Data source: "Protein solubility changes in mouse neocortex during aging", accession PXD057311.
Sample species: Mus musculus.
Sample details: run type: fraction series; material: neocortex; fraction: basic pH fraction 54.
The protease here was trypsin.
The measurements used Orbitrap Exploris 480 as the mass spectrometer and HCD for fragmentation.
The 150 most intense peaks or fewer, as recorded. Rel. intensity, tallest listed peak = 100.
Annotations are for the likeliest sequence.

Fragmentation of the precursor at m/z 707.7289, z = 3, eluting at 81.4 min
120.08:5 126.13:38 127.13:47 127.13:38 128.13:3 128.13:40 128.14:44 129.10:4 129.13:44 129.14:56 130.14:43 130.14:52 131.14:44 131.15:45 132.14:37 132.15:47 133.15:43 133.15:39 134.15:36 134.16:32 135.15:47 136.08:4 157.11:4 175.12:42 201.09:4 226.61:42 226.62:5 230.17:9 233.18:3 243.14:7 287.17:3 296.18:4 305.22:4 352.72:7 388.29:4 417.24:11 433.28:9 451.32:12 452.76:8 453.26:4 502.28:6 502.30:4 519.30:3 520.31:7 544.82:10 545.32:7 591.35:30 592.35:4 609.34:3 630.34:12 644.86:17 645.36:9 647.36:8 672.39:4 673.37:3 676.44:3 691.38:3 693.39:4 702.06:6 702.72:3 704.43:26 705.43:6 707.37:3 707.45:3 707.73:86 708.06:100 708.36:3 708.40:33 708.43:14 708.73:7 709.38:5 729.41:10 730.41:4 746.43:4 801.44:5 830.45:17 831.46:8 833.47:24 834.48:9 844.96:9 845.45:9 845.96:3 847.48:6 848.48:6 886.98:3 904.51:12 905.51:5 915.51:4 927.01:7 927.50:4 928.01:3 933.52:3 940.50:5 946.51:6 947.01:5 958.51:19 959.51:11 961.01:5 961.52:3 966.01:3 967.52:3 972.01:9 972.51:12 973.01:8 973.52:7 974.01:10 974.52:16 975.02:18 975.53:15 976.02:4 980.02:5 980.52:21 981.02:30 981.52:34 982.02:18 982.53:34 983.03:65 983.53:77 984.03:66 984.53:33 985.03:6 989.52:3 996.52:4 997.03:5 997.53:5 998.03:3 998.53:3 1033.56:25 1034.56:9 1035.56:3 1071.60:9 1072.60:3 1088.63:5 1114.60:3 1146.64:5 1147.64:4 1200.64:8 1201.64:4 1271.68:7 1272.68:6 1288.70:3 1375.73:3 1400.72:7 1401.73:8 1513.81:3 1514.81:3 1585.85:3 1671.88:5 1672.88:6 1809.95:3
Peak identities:
y1 +R	175.12
y4 +TSR	519.30
y5 +Q	647.36
y6 +V	746.43
y7 +T	847.48
y9 +LQ	1088.63
y9++	544.82
y10++ +E	609.34
y11 +A	1288.70
y11++	644.86
y12++ +E	709.38
y14++ +AL	801.44
y15++ +S	844.96
b1 +(+304.21)-Q	433.28
b2 +S	520.31
b3 +A	591.35
b4 +L	704.43
b5 +E	833.47
b6 +A	904.51
b7 +E	1033.56
b8 +L	1146.64
y1-H2O	157.11
y4-NH3	502.28
y5-NH3	630.34
y6-NH3	729.41
y7-NH3	830.45
y8-NH3	958.51
y9-NH3	1071.60
y10-NH3	1200.64
y11-NH3	1271.68
y12-NH3	1400.72
y13-NH3	1513.81
y15-NH3	1671.88
b2-H2O	502.30
b12-NH3	1585.85
a4	676.44
precursor-NH3+++	702.06
precursor+++	707.73
internal EA	201.09
internal LE	243.14
whole tag	305.22
tag reporter	126.13
tag reporter	127.13
tag reporter	127.13
tag reporter	128.13
tag reporter	128.13
tag reporter	128.14
tag reporter	129.13
tag reporter	129.14
tag reporter	130.14
tag reporter	130.14
tag reporter	131.14
tag reporter	131.15
tag reporter	132.14
tag reporter	132.15
tag reporter	133.15
tag reporter	133.15
tag reporter	134.15
tag reporter	134.16
tag reporter	135.15
y9++ M+1	545.32
b3 M+1	592.35
y11++ M+1	645.36
b4 M+1	705.43
precursor+++ M+1	708.06
precursor+++ M+2	708.40
precursor+++ M+3	708.73
y6-NH3 M+1	730.41
y7-NH3 M+1	831.46
b5 M+1	834.48
y15++ M+1	845.45
y15++ M+2	845.96
y7 M+1	848.48
b6 M+1	905.51
y8-NH3 M+1	959.51
b7 M+1	1034.56
b7 M+2	1035.56
y9-NH3 M+1	1072.60
b8 M+1	1147.64
y10-NH3 M+1	1201.64
y11-NH3 M+1	1272.68
y12-NH3 M+1	1401.73
y13-NH3 M+1	1514.81
y15-NH3 M+1	1672.88
What it could be:
#1 (+304.21)-QSALEAELQTVQTSRR | secure, 99%
PTMs: a TMTpro tag on the N-terminus | Formula: C82[13C]7H154N26[15N]2O31 | Calculated mass: 2120.1510 Da | Precursor error: +6.5 ppm | Matched intensity: 67% | Backbone bonds with an ion: 13 of 15 | Measured neutral mass: 2120.165 Da | Order not shown by the fragments: T13-R15